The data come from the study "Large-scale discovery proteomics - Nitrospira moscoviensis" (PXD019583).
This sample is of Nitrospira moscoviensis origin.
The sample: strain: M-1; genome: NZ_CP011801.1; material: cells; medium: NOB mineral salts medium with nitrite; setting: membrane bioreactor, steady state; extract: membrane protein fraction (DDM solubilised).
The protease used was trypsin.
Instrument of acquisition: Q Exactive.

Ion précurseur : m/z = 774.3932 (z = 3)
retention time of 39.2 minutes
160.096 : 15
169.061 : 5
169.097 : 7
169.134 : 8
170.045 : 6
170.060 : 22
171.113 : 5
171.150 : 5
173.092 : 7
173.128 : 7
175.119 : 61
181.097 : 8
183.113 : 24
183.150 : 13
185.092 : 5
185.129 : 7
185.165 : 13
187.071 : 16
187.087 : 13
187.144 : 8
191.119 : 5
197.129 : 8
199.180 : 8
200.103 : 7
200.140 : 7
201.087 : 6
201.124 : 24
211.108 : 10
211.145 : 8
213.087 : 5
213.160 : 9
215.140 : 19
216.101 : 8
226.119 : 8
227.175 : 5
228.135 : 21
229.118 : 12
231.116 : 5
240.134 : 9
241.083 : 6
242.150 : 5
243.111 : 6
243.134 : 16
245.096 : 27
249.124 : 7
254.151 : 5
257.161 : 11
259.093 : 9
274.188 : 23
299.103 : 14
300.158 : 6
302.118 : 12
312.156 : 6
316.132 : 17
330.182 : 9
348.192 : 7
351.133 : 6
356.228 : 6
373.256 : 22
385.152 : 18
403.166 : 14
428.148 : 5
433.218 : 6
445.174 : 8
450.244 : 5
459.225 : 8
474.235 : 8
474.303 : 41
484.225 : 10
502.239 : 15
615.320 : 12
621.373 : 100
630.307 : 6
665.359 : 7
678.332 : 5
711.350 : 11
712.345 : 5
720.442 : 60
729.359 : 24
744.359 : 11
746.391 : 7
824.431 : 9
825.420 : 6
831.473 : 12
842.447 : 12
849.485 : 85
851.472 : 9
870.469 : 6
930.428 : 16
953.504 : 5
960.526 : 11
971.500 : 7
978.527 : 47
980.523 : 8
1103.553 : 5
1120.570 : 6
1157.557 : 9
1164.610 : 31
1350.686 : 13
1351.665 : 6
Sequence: LNPM(+15.99)GTVLEGEWEEVFTVVR (0.99)
Mods: oxidation on M4
Chemical formula: C104H161N25O33S
Precursor error: +7.2 ppm
Taxon: Nitrospira moscoviensis
Ions assigned:
int EG-H2O: 169.061
int TV-CO: 173.128
y1: 175.119
int TV-H2O: 183.113
int VL-CO: 185.165
int EG: 187.071
a2: 200.140
int TV: 201.124
b2-NH3: 211.108
int VL: 213.160
int LE-CO: 215.140
b2: 228.135
int EV: 229.118
int FT-H2O: 231.116
int EE-H2O: 241.083
int LE: 243.134
int PM(+15.99): 245.096
int FT: 249.124
y2-NH3: 257.161
int EE: 259.093
y2: 274.188
int LEG: 300.158
int PM(+15.99)G: 302.118
int EW: 316.132
int VFT-H2O: 330.182
int VFT: 348.192
y3-NH3: 356.228
y3: 373.256
int PM(+15.99)GT: 403.166
int EWE: 445.174
y4: 474.303
int PM(+15.99)GTVL: 615.320
y5: 621.373
b7-CH4SO: 665.359
b7-H2O: 711.350
y6: 720.442
b7: 729.359
b8-H2O: 824.431
b8-NH3: 825.420
y7-H2O: 831.473
b8: 842.447
y7: 849.485
y8-H2O: 960.526
b9: 971.500
y8: 978.527
b11: 1157.557
y9: 1164.610
y11: 1350.686